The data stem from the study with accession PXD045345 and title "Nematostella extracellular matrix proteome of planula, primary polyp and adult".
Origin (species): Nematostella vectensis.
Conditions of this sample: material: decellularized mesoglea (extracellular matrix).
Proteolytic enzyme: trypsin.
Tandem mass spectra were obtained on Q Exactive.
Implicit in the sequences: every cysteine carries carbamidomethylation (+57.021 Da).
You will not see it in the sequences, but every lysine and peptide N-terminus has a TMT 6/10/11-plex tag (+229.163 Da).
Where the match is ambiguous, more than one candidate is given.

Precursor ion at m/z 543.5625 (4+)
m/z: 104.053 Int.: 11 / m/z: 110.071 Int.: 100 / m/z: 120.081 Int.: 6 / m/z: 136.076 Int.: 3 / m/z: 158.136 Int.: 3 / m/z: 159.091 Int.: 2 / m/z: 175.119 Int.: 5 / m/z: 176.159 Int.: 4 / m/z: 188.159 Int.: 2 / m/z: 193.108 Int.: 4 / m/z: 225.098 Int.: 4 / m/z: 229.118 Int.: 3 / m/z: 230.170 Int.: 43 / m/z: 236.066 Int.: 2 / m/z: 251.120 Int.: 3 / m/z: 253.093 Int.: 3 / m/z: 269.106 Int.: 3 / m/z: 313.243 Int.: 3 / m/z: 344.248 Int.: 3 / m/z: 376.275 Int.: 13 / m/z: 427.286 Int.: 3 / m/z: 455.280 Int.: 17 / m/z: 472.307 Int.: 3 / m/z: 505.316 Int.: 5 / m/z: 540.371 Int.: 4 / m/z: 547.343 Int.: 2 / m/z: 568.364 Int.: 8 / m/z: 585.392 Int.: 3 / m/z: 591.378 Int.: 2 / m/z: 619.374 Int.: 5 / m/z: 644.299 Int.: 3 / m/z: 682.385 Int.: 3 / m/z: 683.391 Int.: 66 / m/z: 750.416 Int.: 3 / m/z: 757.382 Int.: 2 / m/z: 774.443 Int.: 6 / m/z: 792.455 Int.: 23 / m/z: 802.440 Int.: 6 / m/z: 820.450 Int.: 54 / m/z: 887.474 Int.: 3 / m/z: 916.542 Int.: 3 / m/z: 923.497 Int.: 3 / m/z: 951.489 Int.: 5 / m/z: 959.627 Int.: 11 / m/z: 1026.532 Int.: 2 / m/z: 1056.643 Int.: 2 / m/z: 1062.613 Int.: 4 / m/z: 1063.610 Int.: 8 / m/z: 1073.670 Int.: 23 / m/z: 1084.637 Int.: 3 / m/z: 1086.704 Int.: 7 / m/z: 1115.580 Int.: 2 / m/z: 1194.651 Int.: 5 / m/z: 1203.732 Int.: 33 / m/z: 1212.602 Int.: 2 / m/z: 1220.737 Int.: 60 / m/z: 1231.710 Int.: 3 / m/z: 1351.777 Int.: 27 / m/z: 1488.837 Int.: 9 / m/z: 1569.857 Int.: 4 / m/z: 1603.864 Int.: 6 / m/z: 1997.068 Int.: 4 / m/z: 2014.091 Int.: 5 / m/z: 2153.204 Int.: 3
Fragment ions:
ion	m/z
y1	376.275
y2	505.316
y4	959.627
y5	1073.670
y6	1220.737
y7	1351.777
y8	1488.837
y9	1603.864
y9(2+)	802.440
b2	455.280
b3	568.364
b4	683.391
b5	820.450
b6	951.489
b8	1212.602
b9	1569.857
y5-NH3	1056.643
a2	427.286
a3	540.371
a5	792.455
a6	923.497
int(DH-CO)	225.098
int(ID)	229.118
int(DH)	253.093
int(HM)	269.106
int(NK)	472.307
int(FNK)	619.374
int(MFNK)	750.416
imm M	104.053
imm H	110.071
imm F	120.081
tag ion	230.170
Suggested sequence: PQIDHMFNKPEK
Chance of being right: 99%
Mass error: +1.5 ppm; Bonds covered: 10 of 11; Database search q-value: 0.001; From protein: Dolichyl-diphosphooligosaccharide--protein glycosyltransferase subunit 2 (NEMVEDRAFT_v1g245416, A7SI16); Species: Nematostella vectensis; Measured neutral mass: 2170.221 Da; Order taken from the database: P1-Q2